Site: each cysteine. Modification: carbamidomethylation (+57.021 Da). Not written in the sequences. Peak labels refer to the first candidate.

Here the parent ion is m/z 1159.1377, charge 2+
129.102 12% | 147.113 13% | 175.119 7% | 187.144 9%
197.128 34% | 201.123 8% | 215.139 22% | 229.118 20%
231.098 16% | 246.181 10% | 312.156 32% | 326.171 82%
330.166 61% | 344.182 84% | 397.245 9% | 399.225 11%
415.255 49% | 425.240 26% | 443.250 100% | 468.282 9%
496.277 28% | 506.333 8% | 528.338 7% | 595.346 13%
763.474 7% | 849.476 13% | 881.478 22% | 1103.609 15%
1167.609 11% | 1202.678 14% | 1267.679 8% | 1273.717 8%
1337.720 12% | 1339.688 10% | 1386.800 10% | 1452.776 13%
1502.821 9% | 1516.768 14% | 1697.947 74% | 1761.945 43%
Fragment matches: b_4 443.250, b_3 344.182, b_3-H2O 326.171, y_15-CH4SO 1697.947, int TEV 330.166, a_4 415.255, y_15 1761.945, b_2-H2O 197.128, int PVD 312.156, int PVDLA 496.277, b_4-H2O 425.240, b_2 215.139, y_15(2+) 881.478, int EV 229.118, int TE 231.098, y_9-CH4SO 1103.609, y_10-CH4SO 1202.678, int PVDLAV 595.346, y_1 147.113, b_8-H2O 849.476, y_11 1337.720, y_1-H2O 129.102, y_9 1167.609, int VDLA 399.225, y_2 246.181, y_12-CH4SO 1386.800, a_2 187.144, y_11-CH4SO 1273.717, int EV-CO 201.123, y_4 506.333, y_6 763.474
Candidates, best first:
* ITEVIPVDLAVEQM[Oxidation]KEFIVK, 99%
Calculated monoisotopic mass: 2316.2651 Da | Precursor error: -1.8 ppm | Intensity explained: 91% | Cleavages seen: 10 of 19 | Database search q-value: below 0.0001 | Precursor neutral mass: 2316.261 Da

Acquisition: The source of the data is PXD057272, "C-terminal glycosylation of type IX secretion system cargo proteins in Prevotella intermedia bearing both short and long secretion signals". Sample origin: Prevotella intermedia ATCC 25611 = DSM 20706. Conditions of this sample: strain: ATCC 25611; medium: brain-heart infusion and tryptic soy broth with hemin, vitamin K and cysteine; time: 24 h growth. Proteins were cut into peptides with trypsin. Acquisition instrument: Orbitrap Fusion Lumos.